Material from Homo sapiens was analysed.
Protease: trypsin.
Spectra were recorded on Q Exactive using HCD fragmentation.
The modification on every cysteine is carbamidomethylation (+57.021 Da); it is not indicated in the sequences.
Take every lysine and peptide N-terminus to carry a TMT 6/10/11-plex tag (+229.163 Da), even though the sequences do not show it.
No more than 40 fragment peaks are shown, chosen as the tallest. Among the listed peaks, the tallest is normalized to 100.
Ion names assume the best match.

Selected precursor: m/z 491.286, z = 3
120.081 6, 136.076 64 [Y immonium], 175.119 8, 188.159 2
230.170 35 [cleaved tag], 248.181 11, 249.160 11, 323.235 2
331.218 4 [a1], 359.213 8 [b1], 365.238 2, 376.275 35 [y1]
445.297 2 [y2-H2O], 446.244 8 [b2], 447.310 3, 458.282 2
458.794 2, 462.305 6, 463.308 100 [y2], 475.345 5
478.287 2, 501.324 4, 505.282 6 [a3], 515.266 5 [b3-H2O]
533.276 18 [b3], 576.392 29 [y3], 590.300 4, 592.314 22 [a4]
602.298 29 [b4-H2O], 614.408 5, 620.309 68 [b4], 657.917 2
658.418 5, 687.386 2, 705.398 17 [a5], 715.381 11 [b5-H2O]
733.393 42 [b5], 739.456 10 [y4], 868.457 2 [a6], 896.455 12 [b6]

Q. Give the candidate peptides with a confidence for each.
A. ESSSIYISK (confidence 99%)